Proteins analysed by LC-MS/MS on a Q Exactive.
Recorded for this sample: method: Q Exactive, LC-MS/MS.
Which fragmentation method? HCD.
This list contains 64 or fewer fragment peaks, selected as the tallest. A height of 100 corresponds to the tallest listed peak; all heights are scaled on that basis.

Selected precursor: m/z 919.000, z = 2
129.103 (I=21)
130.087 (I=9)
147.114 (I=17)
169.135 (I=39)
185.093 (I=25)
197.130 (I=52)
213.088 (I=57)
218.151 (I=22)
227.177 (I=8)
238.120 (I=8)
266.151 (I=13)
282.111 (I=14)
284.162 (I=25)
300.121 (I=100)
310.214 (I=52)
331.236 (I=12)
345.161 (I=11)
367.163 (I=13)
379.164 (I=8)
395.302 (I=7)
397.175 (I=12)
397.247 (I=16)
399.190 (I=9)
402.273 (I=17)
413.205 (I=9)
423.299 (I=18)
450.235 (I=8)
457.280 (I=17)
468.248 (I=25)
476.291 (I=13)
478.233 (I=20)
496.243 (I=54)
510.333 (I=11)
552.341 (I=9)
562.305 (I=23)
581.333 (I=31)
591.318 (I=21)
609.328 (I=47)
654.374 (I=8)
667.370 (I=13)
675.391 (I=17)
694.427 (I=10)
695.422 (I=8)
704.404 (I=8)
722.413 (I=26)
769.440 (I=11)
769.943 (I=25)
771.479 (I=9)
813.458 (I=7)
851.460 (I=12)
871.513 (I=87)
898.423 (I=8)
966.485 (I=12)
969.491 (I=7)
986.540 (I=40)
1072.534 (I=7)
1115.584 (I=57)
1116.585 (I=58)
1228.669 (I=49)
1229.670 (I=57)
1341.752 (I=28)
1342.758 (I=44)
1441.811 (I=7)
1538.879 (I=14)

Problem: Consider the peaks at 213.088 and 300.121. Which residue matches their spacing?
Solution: A difference of 87.033 is observed; it matches serine (S), residue mass 87.032.

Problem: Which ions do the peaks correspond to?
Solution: 147.11 y1; 218.15 y2; 331.24 y3; 402.27 y4; 562.31 y5; 675.39 y6; 871.51 y8; 986.54 y9; 1115.58 y10; 1228.67 y11; 1341.75 y12; 769.44 y14^2; 213.09 b2; 300.12 b3; 397.18 b4; 496.24 b5; 609.33 b6; 722.41 b7; 851.46 b8; 966.49 b9; 129.10 y1-H2O; 130.09 y1-NH3; 282.11 b3-H2O; 379.16 b4-H2O; 478.23 b5-H2O; 591.32 b6-H2O; 704.40 b7-H2O; 185.09 a2; 468.25 a5; 581.33 a6; 169.14 internal PV-CO; 197.13 internal PV; 227.18 internal LL; 266.15 internal SPV-H2O; 284.16 internal SPV; 310.21 internal PVL; 345.16 internal LC[Carbamidomethyl]A; 397.25 internal SPVL; 399.19 internal N[Deamidated]SPV; 423.30 internal PVLL; 552.34 internal PVLLE; 667.37 internal PVLLED; 1116.59 y10 isotope; 1229.67 y11 isotope; 1342.76 y12 isotope

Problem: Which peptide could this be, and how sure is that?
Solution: PN[Deamidated]SPVLLEDPVLC[Carbamidomethyl]ALAK, near certain

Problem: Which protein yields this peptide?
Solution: Aldo-keto reductase family 1 member C1 (AKR1C1, Q04828), residues 230 to 246 (shared; other genes: 3).

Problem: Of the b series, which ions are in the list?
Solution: b2, b3, b4, b5, b6, b7, b8 and b9.